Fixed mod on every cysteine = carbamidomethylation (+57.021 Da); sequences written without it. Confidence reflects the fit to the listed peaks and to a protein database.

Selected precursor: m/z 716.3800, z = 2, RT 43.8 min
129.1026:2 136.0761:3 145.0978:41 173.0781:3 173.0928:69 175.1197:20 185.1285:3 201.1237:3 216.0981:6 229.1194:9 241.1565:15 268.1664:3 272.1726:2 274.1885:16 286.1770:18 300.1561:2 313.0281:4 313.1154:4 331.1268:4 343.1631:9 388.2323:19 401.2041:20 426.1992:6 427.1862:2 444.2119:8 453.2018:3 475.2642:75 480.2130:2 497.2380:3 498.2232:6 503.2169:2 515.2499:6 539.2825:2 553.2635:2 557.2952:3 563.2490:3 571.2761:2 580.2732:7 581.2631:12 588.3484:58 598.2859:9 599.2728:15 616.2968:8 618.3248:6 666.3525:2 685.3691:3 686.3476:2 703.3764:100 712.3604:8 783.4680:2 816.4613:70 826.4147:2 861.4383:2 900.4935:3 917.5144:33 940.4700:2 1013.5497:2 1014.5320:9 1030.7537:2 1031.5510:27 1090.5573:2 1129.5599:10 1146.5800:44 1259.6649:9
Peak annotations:
- 175.1197: y1 +R
- 274.1885: y2 +V
- 388.2323: y3 +N
- 475.2642: y4 +S
- 588.3484: y5 +L
- 703.3764: y6 +D
- 816.4613: y7 +L
- 917.5144: y8 +T
- 1031.5510: y9 +N
- 1146.5800: y10 +N[+0.9840]
- 1259.6649: y11 +L
- 173.0928: b2 +TA
- 286.1770: b3 +L
- 401.2041: b4 +N[+0.9840]
- 515.2499: b5 +N
- 616.2968: b6 +T
- 685.3691: y6-H2O
- 686.3476: y6-NH3
- 1013.5497: y9-H2O
- 1014.5320: y9-NH3
- 1129.5599: y10-NH3
- 268.1664: b3-H2O
- 497.2380: b5-H2O
- 498.2232: b5-NH3
- 598.2859: b6-H2O
- 599.2728: b6-NH3
- 712.3604: b7-NH3
- 940.4700: b9-NH3
- 145.0978: a2
- 185.1285: internal AL
- 201.1237: internal LS
- 216.0981: internal NT
- 229.1194: internal LN[+0.9840]
- 300.1561: internal ALN[+0.9840]
- 313.1154: internal N[+0.9840]NT-H2O
- 331.1268: internal N[+0.9840]NT
- 343.1631: internal LN[+0.9840]N
- 444.2119: internal LN[+0.9840]NT
Top hit: TALN[+0.9840]NTLDLSNVR
Match probability: 99%
Competing matches: nothing close
Molecular formula: C59H102N18O23 | Calculated monoisotopic mass: 1430.7365 Da | From protein: WASH complex subunit 5 (WASHC5, Q12768) | Residues: 312-324 | Neutral mass: 1430.745 Da

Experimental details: Species sampled: Homo sapiens. Cleavage enzyme: trypsin. Fragmentation | HCD.